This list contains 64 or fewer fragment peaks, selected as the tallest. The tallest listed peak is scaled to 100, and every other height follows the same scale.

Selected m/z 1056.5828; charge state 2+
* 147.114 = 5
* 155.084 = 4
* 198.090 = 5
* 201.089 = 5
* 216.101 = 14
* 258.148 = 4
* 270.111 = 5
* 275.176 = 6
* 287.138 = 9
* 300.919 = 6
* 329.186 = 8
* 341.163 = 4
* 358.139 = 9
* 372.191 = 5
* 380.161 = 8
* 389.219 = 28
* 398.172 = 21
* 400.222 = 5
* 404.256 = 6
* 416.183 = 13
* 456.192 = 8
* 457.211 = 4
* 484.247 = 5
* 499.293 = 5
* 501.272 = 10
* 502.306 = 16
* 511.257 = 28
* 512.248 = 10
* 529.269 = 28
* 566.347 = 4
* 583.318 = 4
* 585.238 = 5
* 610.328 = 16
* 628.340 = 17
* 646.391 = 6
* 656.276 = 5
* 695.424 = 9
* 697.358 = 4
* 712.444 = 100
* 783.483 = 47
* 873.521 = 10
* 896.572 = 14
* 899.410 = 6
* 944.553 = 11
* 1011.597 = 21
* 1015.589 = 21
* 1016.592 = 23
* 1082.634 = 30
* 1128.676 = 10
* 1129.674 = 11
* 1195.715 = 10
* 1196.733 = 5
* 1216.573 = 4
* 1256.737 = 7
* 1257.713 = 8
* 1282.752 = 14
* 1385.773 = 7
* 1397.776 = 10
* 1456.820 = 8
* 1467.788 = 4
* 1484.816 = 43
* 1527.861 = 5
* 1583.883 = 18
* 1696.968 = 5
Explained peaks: 147.114: y1, 275.176: y2, 389.219: y3, 502.306: y4, 712.444: y6, 783.483: y7, 896.572: y8, 1011.597: y9, 1082.634: y10, 1195.715: y11, 1282.752: y12, 1397.776: y13, 1484.816: y14, 1583.883: y15, 1696.968: y16, 201.089: b2, 416.183: b4, 529.269: b5, 628.340: b6, 1216.573: b12, 258.148: y2-NH3, 372.191: y3-NH3, 695.424: y6-NH3, 1467.788: y14-NH3, 270.111: b3-H2O, 398.172: b4-H2O, 511.257: b5-H2O, 610.328: b6-H2O, 697.358: b7-H2O, 501.272: a5, 198.090: internal SQ-H2O, 216.101: internal SQ, 287.138: internal ASQ, 329.186: internal SQL, 400.222: internal ASQL
Top candidate: EASQLVSDSLADIAPLLNQK
Match probability: 0.90
Not ruled out: none found
Elemental formula: C91H154N24O33
Calculated monoisotopic mass: 2111.1110 Da
Mass error: +18.9 ppm
Neutral mass: 2111.151 Da
Order not shown by the fragments: E1-A2, S3-Q4, P15-L16
Probable second peptide in the scan: GPWDEAAEQIAAGAVLEGTVK/2 at m/z 1056.54, with 155.084: b2, 341.163: b3, 404.256: y4, 456.192: b4, 585.238: b5, 656.276: b6, 944.553: y10, 1015.589: y11, 1128.676: y12, 1256.737: y13, 1385.773: y14, 1456.820: y15, 1527.861: y16

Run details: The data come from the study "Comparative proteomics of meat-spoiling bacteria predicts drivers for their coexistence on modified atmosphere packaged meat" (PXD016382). Sample details: material: bacterial cells; medium: meat simulation medium; time: exponential growth phase. Enzymatic digestion was performed using trypsin. Instrument: Q Exactive HF-X; fragmentation: HCD.